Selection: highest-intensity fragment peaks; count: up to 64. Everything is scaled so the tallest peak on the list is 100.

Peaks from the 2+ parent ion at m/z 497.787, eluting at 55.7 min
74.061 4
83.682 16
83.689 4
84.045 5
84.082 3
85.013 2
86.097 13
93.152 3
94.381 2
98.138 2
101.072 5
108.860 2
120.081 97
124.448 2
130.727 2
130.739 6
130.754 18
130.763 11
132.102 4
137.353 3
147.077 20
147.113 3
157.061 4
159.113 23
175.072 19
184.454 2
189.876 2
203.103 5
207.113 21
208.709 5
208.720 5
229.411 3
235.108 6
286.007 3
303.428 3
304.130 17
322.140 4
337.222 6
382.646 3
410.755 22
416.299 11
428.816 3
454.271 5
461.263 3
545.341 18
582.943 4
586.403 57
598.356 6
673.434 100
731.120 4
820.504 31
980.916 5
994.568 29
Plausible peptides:
1) SSFSGLLRK [99%]
Mods: none
Molecular formula: C44H75N13O13
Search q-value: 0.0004
Source protein: Immediate early response gene 5 protein (IER5, Q5VY09)
Protein positions: 275-283
Neutral mass: 993.559 Da
Residues whose order the peaks leave open: G5-L6, L7-R8
Identified fragments:
m/z 147.113: y1 +K
m/z 416.299: y3 +LR
m/z 586.403: y5 +GL
m/z 673.434: y6 +S
m/z 337.222: y6++
m/z 820.504: y7 +F
m/z 410.755: y7++
m/z 454.271: y8++ +S
m/z 175.072: b2 +SS
m/z 322.140: b3 +F
m/z 157.061: b2-H2O
m/z 304.130: b3-H2O
m/z 147.077: a2
m/z 994.568: p
m/z 207.113: int SF-CO
m/z 235.108: int SF
m/z 84.082: imm. K-NH3
m/z 86.097: imm. L/I
m/z 120.081: imm. F

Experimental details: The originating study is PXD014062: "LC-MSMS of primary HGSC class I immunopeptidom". The sample comes from Homo sapiens. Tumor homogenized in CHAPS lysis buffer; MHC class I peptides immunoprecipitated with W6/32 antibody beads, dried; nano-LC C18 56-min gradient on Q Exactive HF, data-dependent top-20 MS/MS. Recorded for this sample: material: ovarian tumor tissue; clinical group: high-grade serous ovarian carcinoma; extract: MHC class I immunoprecipitated peptides (W6/32). No protease digestion was performed before the peptides were measured. Mass spectrometer: Q Exactive HF.